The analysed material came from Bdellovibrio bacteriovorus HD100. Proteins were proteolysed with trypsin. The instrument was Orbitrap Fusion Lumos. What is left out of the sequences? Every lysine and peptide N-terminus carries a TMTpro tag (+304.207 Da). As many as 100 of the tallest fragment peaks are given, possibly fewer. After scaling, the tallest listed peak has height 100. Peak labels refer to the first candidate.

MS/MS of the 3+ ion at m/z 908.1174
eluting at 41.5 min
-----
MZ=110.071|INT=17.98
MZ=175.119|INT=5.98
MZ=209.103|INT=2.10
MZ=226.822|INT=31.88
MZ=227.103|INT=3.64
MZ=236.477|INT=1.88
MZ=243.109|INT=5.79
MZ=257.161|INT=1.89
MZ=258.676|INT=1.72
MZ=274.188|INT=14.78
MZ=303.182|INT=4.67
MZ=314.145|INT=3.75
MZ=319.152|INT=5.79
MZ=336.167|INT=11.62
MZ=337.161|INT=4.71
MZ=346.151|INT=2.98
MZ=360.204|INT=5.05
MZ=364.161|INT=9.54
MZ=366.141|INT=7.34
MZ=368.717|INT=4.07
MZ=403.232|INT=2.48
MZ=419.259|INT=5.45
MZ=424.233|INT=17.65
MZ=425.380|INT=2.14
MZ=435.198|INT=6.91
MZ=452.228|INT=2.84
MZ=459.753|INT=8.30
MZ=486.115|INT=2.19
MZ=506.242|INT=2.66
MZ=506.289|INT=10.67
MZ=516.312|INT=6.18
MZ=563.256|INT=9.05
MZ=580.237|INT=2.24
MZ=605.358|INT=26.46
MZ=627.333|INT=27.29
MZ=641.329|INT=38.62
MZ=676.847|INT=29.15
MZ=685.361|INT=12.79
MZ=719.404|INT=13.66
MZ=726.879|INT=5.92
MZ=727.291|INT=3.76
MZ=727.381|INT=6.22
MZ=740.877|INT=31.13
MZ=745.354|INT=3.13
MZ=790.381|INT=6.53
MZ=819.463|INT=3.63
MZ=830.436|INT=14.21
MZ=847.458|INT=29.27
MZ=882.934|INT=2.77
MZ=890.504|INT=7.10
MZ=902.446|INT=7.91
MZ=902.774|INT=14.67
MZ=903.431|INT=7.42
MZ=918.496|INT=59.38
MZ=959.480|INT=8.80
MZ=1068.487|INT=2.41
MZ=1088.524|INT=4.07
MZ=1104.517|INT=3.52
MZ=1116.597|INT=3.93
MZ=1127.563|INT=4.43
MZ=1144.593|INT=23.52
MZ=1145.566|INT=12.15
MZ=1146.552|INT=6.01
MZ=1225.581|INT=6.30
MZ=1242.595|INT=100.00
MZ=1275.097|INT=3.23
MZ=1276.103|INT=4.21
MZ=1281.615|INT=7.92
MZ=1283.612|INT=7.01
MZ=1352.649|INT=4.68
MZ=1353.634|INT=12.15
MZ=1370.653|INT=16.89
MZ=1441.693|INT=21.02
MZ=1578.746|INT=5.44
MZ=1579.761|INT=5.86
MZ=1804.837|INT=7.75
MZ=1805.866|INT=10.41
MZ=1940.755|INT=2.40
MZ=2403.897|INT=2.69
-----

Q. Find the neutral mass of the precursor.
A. Evaluating 3 × (m/z − 1.00728) gives 2721.330 Da.

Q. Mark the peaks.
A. H immonium = 110.071, y1 = 175.119, int(HA) = 209.103, int(PE) = 227.103, int(NQ) = 243.109, y2-NH3 = 257.161, y2 = 274.188, int(NQA) = 314.145, int(HAQ) = 337.161, int(PEH-H2O) = 346.151, int(PEH) = 364.161, y3 = 403.232, b1 = 419.259, int(APEH) = 435.198, b2 = 506.289, y4 = 516.312, int(PEHAQ) = 563.256, b3 = 605.358, b9^2+ = 641.329, b10^2+ = 676.847, b4 = 719.404, b11^2+ = 740.877, a5 = 819.463, y7 = 830.436, b5 = 847.458, a6 = 890.504, p-NH3^3+ = 902.446, p-NH3^3+ isotope = 902.774, b6 = 918.496, y8 = 959.480, y9 = 1088.524, a8 = 1116.597, b8-NH3 = 1127.563, b8 = 1144.593, y11 = 1242.595, y12-H2O = 1352.649, y12-NH3 = 1353.634, y12 = 1370.653, y13 = 1441.693, y14 = 1578.746, y14 isotope = 1579.761, y16 = 1804.837

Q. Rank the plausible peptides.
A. NSVNQAPEHAQPGEEGQEIEVR, 99%

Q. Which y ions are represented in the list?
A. y1, y2, y3, y4, y7, y8, y9, y11, y12, y13, y14 and y16.